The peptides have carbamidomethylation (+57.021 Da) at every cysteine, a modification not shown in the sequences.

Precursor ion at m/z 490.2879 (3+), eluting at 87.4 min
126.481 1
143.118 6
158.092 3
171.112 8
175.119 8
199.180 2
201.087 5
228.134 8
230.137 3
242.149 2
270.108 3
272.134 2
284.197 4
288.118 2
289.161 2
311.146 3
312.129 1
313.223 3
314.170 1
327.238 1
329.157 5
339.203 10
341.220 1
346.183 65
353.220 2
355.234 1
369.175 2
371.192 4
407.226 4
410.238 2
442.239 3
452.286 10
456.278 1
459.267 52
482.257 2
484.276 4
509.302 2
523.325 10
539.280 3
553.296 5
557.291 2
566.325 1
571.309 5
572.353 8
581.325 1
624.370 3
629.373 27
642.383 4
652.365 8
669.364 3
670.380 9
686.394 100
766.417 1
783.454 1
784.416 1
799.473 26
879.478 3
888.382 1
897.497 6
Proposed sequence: LGLAESVIGGLLGNR - 0.99
Mods: none
Elemental formula: C64H113N19O20
Precursor mass error: +0.6 ppm
Intensity explained: 85%
Bonds covered: 13 of 14
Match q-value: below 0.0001
Protein match: Uncharacterized protein (SMACR_04299, A0A8S9A4A4)
Location: 220-234
Observed mass: 1467.842 Da
Order not shown by the fragments: L1-G2
What each peak is:
a2 143.118
y1-17 158.092
b2 171.112
y1 175.119
int. AE 201.087
int. IGG 228.134
y4(2+) 230.137
int. GLA 242.149
int. AES-18 270.108
y2-17 272.134
b3 284.197
int. AES 288.118
y2 289.161
int. LAE 314.170
a4 327.238
y3-17 329.157
int. IGGL 341.220
y3 346.183
b4 355.234
int. GLAE 371.192
y4-17 442.239
a5 456.278
y4 459.267
b5 484.276
b6-18 553.296
b6 571.309
y5 572.353
y6 629.373
a7 642.383
b7-18 652.365
y7-17 669.364
b7 670.380
y7 686.394
b8 783.454
y8 799.473
b10 897.497

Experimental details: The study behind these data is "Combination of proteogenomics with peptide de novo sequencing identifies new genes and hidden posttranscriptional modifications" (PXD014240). Organism: Sordaria macrospora. The peptides result from digestion with trypsin.